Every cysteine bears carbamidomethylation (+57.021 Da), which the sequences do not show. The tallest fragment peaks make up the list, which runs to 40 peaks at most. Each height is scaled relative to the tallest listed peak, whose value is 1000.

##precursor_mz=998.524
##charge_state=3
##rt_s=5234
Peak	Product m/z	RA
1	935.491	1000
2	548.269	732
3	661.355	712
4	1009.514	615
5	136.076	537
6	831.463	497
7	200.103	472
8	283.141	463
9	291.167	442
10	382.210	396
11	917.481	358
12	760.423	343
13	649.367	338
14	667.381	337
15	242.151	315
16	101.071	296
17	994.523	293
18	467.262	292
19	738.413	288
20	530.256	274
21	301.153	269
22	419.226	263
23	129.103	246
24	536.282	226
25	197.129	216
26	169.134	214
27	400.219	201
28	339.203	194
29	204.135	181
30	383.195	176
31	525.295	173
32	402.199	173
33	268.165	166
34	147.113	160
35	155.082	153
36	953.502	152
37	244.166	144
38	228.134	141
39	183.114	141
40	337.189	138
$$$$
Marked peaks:
* 101.07 = a1
* 129.10 = y1-H2O
* 136.08 = Imm-Y
* 147.11 = y1
* 169.13 = int. VP-CO
* 197.13 = int. VP
* 200.10 = b2
* 204.14 = y2
* 228.13 = int. QV
* 242.15 = int. IQ
* 268.17 = int. PVA
* 283.14 = b3-H2O
* 291.17 = y3
* 301.15 = b3
* 339.20 = int. PVAA
* 382.21 = b4-H2O
* 383.20 = b4-NH3
* 400.22 = b4
* 402.20 = y4-NH3
* 419.23 = y4
* 467.26 = int. PVAAQ
* 530.26 = y5-H2O
* 548.27 = y5
* 649.37 = b7-H2O
* 661.36 = y6
* 667.38 = b7
* 738.41 = b8
* 760.42 = y7
* 831.46 = y8
* 935.49 = b10-H2O
* 953.50 = b10
* 994.52 = y9
Plausible peptides:
* QATVPVAAQSLLIQVDDSYYAVIEQSGK (99%)
Calculated mass: 2992.5393 Da | Cleavages seen: 15 of 27 | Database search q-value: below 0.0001

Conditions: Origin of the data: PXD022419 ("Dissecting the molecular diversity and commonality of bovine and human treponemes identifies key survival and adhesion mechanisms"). Recorded for this sample: material: cell pellet. Proteolysis was carried out with trypsin. Spectra were acquired on Q Exactive.